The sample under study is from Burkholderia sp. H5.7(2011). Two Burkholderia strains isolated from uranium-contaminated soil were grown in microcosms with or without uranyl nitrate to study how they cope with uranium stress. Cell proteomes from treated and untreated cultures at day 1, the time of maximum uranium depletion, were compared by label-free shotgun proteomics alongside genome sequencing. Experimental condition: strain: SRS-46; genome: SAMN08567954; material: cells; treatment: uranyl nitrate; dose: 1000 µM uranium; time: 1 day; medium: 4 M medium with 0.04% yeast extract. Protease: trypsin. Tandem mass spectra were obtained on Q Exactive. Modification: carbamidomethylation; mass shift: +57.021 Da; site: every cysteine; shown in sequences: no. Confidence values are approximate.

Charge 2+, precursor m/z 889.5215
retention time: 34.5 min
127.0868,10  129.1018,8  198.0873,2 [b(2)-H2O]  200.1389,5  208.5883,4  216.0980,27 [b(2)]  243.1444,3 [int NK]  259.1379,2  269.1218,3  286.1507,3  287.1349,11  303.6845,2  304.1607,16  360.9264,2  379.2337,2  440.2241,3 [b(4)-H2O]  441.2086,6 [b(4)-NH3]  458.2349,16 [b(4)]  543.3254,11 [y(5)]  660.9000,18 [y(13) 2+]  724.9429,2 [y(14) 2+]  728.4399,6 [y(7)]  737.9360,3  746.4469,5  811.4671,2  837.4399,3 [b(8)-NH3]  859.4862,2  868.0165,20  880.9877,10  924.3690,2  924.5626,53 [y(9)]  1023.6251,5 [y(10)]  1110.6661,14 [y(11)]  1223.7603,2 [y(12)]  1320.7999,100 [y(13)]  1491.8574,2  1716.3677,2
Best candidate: NTNKPISVPVGKPTLGR (confidence 0.99)
Mods: none
Chemical formula: C78H136N24O23
Monoisotopic mass: 1777.0210 Da
Precursor mass error: +4.2 ppm
Explained intensity: 70%
Bond coverage: 9 of 16
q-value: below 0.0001
Neutral mass: 1777.028 Da